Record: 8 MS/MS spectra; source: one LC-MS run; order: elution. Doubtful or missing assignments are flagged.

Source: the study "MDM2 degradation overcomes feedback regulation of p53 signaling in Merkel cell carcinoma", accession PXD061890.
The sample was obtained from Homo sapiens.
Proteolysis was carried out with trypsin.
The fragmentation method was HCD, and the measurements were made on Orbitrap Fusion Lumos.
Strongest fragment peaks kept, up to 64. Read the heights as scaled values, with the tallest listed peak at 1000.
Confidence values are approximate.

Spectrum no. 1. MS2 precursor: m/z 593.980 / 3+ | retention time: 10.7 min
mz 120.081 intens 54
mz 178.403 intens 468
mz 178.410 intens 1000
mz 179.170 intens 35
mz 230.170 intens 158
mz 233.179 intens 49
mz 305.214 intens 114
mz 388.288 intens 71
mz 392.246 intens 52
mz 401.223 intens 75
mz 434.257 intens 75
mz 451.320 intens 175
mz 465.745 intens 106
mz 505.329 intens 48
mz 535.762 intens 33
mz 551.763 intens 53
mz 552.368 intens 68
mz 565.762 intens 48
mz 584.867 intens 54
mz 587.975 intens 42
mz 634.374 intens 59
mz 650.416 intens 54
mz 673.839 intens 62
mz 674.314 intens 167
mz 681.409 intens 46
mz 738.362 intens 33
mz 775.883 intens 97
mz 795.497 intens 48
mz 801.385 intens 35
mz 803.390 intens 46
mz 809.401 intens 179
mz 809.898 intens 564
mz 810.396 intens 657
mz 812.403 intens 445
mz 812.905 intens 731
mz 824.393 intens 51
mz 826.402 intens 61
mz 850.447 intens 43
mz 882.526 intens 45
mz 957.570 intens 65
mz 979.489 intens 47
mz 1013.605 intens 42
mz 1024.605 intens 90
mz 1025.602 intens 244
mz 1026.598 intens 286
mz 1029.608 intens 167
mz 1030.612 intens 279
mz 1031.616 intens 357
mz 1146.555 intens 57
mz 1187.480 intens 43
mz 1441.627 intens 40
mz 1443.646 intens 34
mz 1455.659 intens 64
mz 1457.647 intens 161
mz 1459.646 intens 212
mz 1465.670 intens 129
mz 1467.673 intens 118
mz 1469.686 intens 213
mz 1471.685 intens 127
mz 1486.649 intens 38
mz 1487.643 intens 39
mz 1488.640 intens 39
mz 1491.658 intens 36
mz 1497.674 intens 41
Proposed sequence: (+304.21)-ESLSEEEAQK(+304.21) with a sodium ion in place of a proton (+21.982 Da) (unlocalised)
Estimated probability: 0.40
Lower-ranked matches: anything else (0.60)
Fragment assignments:
305.214  cleaved tag
401.223  y4++
434.257  b1
451.320  y1
465.745  y5++
587.975  prec-H2O+++
634.374  b3
650.416  y3
673.839  y9++
850.447  b5
979.489  b6
1146.555  y7

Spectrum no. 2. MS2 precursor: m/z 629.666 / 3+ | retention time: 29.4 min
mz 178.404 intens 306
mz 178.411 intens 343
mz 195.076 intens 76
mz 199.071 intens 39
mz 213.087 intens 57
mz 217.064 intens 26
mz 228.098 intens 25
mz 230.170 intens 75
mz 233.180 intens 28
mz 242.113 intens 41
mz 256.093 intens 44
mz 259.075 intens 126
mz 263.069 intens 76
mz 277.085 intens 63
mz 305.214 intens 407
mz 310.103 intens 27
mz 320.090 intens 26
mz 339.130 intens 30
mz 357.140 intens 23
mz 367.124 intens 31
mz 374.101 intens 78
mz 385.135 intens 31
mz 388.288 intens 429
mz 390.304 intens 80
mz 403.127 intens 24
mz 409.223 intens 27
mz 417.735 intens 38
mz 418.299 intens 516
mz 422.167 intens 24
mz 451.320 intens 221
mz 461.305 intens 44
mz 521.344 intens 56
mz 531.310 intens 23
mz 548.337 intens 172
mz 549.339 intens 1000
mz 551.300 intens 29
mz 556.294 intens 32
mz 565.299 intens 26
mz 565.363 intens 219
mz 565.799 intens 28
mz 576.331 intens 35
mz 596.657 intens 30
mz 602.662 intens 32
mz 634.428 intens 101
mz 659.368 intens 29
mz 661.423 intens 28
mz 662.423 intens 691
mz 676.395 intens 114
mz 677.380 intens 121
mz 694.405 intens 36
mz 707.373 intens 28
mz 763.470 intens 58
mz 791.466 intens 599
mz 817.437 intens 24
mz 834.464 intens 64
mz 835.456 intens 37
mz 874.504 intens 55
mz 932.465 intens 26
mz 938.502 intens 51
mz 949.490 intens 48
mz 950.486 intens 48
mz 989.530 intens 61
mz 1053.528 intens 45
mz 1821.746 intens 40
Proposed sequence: (+304.21)-LMIEM(+15.99)DGT(-18.01)ENK(+304.21)
Estimated probability: 0.85
Lower-ranked matches: anything else (0.15)
Molecular formula: C68[13C]14H137N15[15N]4O26S2
Theoretical neutral mass: 1885.9775 Da
From protein: Alpha-enolase (ENO1, P06733)
Protein positions: 93-103
Fragment assignments:
195.076  internal T(-18.01)E-H2O
213.087  internal T(-18.01)E
256.093  internal DGT(-18.01)
259.075  internal EM(+15.99)-H2O
263.069  internal M(+15.99)D
277.085  internal EM(+15.99)
305.214  cleaved tag
320.090  internal M(+15.99)DG
385.135  internal DGT(-18.01)E
390.304  a1
403.127  internal M(+15.99)DGT(-18.01)
409.223  y5-NH3++
417.735  y5++
418.299  b1
451.320  y1
521.344  a2
548.337  y2-NH3
549.339  b2
565.363  y2
634.428  a3
662.423  b3
676.395  y3-H2O
677.380  y3-NH3
694.405  y3
763.470  a4
791.466  b4
817.437  y5-NH3
834.464  y5
874.504  b5-CH4SO
932.465  y6-NH3
938.502  b5
949.490  y6
950.486  y6 13C
989.530  b6-CH4SO
1053.528  b6

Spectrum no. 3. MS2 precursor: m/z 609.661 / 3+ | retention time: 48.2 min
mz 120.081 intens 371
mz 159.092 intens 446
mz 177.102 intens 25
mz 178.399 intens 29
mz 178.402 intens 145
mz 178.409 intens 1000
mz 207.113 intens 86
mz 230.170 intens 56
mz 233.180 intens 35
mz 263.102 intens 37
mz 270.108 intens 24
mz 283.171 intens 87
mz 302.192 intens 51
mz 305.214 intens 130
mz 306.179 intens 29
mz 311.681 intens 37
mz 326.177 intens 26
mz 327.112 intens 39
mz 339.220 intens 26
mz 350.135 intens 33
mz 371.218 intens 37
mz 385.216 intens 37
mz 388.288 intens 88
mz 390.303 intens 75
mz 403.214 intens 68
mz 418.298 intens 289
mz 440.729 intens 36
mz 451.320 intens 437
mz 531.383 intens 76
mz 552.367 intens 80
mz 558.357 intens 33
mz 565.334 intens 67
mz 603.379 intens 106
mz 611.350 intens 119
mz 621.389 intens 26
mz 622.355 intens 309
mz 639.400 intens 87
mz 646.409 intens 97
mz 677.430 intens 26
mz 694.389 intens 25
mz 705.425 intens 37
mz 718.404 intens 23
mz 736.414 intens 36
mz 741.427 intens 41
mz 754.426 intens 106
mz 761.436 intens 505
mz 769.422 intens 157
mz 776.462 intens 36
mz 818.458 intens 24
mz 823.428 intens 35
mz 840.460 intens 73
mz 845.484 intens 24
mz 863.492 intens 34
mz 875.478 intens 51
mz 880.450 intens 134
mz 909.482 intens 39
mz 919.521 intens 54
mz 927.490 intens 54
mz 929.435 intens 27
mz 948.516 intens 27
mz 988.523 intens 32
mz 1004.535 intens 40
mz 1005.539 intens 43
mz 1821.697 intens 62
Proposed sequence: (+304.21)-ILDDWGET(-18.01)C(+57.02)K(+304.21)
Estimated probability: 0.75
Lower-ranked matches: (+304.21)-ILDDWGE(-18.01)TC(+57.02)K(+304.21) (0.10)
The site of the modification is ambiguous.
From protein: Mesencephalic astrocyte-derived neurotrophic factor (MANF, P55145)
Protein positions: 143-152
Fragment assignments, assuming the first:
159.092  immonium W
270.108  internal GET(-18.01)
305.214  cleaved tag
306.179  y2++
390.303  a1
403.214  y4-H2O++
418.298  b1
440.729  y5++
451.320  y1
531.383  b2
611.350  y2
646.409  b3
694.389  y3
761.436  b4
823.428  y4
880.450  y5
1004.535  b6
1005.539  b6 13C

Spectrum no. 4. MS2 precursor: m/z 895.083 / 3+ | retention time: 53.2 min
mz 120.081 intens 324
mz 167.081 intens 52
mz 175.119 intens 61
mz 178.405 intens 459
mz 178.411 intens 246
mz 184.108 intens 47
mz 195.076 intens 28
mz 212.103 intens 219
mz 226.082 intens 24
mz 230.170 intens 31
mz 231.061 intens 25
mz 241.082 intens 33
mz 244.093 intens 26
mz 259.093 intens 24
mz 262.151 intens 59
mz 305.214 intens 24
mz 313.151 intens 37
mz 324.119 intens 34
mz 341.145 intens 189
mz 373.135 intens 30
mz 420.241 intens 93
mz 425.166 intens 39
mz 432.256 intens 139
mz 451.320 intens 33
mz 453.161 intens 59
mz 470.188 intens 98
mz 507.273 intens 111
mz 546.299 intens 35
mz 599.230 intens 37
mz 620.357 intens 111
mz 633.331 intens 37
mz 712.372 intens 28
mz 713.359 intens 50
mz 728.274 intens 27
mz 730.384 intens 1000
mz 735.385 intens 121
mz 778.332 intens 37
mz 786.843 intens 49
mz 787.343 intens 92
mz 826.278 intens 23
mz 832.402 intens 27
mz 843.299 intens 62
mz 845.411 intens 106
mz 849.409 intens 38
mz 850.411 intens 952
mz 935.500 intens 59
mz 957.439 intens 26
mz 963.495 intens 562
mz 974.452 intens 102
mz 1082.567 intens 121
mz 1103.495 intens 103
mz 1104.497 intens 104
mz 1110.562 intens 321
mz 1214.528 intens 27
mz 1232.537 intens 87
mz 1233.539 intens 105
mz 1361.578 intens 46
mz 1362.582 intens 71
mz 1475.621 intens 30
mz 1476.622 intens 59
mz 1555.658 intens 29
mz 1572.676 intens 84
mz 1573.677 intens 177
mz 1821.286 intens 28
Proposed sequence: (+304.21)-DSLDDLFPNEEEEDPSNGLSR selected as M+1
Estimated probability: 0.99
Molecular formula: C106[13C]7H173N27[15N]2O46
Theoretical neutral mass: 2681.2265 Da
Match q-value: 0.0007
From protein: Kinesin light chain 4 (KLC4, Q9NSK0)
Protein positions: 173-193
Fragment assignments:
120.081  immonium F
175.119  y1
184.108  internal PN-CO
212.103  internal PN
226.082  internal NE-H2O
231.061  internal DD
241.082  internal EE-H2O
244.093  internal NE
259.093  internal EE
262.151  y2
305.214  cleaved tag
341.145  internal PNE
373.135  internal NEE
420.241  b1
432.256  y4
470.188  internal PNEE
507.273  b2
546.299  y5
599.230  internal PNEEE
620.357  b3
633.331  y6
712.372  y7-H2O
713.359  y7-NH3
728.274  internal PNEEEE
730.384  y7
735.385  b4
778.332  y14-NH3++
786.843  y14++
787.343  y14++ 13C
832.402  b5-H2O
845.411  y8
850.411  b5
935.500  a6
963.495  b6
974.452  y9
1082.567  a7
1103.495  y10
1104.497  y10 13C
1110.562  b7
1214.528  y11-H2O
1232.537  y11
1233.539  y11 13C
1361.578  y12
1362.582  y12 13C
1475.621  y13
1476.622  y13 13C
1555.658  y14-NH3
1572.676  y14
1573.677  y14 13C

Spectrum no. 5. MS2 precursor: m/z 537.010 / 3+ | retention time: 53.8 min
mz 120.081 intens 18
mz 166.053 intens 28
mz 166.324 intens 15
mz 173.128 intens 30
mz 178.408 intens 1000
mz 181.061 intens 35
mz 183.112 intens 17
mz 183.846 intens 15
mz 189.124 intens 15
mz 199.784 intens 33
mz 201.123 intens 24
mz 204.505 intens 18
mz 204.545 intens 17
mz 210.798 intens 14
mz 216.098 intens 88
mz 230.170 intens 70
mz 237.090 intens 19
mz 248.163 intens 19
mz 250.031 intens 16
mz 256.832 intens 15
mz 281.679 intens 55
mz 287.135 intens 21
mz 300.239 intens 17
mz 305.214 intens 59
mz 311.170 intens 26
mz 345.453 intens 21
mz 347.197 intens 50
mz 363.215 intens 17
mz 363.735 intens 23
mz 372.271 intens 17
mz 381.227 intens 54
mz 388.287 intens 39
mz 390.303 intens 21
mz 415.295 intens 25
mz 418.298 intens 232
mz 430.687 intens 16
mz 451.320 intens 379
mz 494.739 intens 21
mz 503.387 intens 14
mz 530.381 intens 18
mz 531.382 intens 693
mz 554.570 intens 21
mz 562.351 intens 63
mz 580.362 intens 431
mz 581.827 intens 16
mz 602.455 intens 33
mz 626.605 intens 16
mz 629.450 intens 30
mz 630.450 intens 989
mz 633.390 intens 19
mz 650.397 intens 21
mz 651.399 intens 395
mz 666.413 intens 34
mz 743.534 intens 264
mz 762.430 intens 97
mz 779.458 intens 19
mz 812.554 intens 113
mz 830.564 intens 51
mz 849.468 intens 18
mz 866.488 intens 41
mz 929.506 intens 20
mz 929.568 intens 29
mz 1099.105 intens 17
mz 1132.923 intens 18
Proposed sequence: (+304.21)-LLVLSQAEK(+304.21)
Estimated probability: 0.99
Molecular formula: C61[13C]14H131N13[15N]4O20
Theoretical neutral mass: 1608.0107 Da
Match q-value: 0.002
From protein: Fanconi anemia group I protein (FANCI, Q9NVI1)
Protein positions: 1086-1094
Peptide ends: one end was not made by the enzyme
Fragment assignments:
173.128  internal LS-CO
183.112  internal LS-H2O
201.123  internal LS
216.098  internal SQ
281.679  y2-H2O++
287.135  internal SQA
305.214  cleaved tag
381.227  y4-H2O++
390.303  a1
418.298  b1
451.320  y1
503.387  a2
531.382  b2
562.351  y2-H2O
580.362  y2
602.455  a3
630.450  b3
633.390  y3-H2O
651.399  y3
743.534  b4
762.430  y4-NH3
779.458  y4
812.554  b5-H2O
830.564  b5
849.468  y5-NH3
866.488  y5

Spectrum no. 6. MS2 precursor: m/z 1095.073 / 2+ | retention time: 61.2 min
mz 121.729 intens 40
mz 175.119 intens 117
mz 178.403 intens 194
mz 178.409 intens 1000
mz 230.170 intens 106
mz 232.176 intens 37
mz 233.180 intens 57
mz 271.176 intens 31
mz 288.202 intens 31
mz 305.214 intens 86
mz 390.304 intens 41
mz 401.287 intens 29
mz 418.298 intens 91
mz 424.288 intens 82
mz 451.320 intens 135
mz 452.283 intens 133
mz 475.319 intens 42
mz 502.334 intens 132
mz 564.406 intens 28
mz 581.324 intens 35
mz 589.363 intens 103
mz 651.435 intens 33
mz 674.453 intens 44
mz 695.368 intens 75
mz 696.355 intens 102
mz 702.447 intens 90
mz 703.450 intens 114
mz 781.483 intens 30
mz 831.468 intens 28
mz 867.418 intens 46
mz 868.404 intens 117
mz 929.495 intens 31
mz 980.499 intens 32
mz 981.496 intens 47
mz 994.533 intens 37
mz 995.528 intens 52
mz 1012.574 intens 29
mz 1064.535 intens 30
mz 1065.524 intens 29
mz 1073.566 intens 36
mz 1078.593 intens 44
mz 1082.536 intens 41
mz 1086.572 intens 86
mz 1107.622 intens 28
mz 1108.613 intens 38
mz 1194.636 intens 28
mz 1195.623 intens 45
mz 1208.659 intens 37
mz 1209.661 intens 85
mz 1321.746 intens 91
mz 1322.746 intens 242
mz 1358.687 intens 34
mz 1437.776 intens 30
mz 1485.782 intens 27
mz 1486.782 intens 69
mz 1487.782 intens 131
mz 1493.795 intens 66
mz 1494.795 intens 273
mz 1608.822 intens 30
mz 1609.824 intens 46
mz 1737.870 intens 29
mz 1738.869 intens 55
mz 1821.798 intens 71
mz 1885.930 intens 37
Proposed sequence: (+304.21)-FQ(+0.98)DGDLTLYQSNTILR
Estimated probability: 0.98
Molecular formula: C91[13C]7H154N22[15N]2O32
Theoretical neutral mass: 2188.1337 Da
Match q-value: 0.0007
From protein: Glutathione S-transferase P (GSTP1, P09211)
Protein positions: 56-71
Fragment assignments:
175.119  y1
271.176  y2-NH3
288.202  y2
305.214  cleaved tag
401.287  y3
424.288  a1
452.283  b1
502.334  y4
581.324  b2
696.355  b3
831.468  y7
868.404  b5
981.496  b6
994.533  y8
1064.535  b7-H2O
1082.536  b7
1086.572  prec-NH3++
1107.622  y9
1195.623  b8
1208.659  y10
1321.746  y11
1358.687  b9
1493.795  y13
1608.822  y14
1609.824  y14 13C
1737.870  y15
1738.869  y15 13C

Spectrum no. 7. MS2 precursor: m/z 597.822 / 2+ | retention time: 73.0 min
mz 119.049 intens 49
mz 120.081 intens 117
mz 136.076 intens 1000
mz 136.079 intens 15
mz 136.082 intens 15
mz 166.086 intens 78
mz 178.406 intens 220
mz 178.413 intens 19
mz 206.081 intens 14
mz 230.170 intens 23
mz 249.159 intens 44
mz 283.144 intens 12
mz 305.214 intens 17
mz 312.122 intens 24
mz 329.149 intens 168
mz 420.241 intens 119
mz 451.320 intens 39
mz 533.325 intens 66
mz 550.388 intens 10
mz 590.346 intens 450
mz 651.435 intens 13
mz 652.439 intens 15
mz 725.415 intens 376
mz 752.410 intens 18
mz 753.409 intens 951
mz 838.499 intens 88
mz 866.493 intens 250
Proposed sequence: (+304.21)-DLGYIYF
Estimated probability: 0.99
Molecular formula: C53[13C]7H84N8[15N]2O15
Theoretical neutral mass: 1193.6293 Da
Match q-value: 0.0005
From protein: Ubiquitin carboxyl-terminal hydrolase 5 (USP5, P45974)
Protein positions: 846-852
Peptide ends: one end was not made by the enzyme
Fragment assignments:
120.081  immonium F
136.076  immonium Y
166.086  y1
305.214  cleaved tag
329.149  y2
420.241  b1
533.325  b2
590.346  b3
725.415  a4
753.409  b4
838.499  a5
866.493  b5

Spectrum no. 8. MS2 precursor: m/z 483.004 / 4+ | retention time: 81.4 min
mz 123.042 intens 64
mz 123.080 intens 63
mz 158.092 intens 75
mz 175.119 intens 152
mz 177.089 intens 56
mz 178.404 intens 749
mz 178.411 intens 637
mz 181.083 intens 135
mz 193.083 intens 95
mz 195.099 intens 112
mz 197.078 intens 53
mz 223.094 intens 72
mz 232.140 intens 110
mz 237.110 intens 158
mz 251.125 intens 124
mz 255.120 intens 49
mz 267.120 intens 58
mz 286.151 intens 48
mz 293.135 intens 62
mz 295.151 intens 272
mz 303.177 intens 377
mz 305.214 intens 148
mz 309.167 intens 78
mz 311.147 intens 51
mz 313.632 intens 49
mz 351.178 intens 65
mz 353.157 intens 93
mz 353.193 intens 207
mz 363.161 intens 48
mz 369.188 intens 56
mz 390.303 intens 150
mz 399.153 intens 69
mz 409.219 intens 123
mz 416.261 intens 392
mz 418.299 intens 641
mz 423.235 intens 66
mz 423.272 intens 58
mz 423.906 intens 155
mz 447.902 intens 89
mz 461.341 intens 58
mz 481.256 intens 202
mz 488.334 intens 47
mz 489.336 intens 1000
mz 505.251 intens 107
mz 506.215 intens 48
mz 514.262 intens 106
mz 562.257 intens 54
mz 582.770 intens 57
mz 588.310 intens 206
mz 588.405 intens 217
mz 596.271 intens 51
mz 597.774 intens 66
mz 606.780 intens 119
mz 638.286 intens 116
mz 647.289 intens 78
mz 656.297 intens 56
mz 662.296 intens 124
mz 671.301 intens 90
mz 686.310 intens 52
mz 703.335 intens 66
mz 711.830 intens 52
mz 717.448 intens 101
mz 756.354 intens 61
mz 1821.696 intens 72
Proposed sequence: (+304.21)-LAVEALSSLDGDLAGR plus a calcium ion in place of two protons (+37.947 Da), site not determined
Estimated probability: 0.90
From protein: Creatine kinase B-type (CKB, P12277)
Protein positions: 157-172
Fragment assignments:
158.092  y1-NH3
175.119  y1
232.140  y2
286.151  y3-NH3
303.177  y3
305.214  cleaved tag
390.303  a1
416.261  y4
418.299  b1
461.341  a2
489.336  b2
514.262  y5-NH3
562.257  y11-H2O++
588.310  y6
588.405  b3
597.774  y12-H2O++
606.780  y12++
662.296  y13-H2O++
671.301  y13++
711.830  y14-H2O++
717.448  b4
756.354  y15++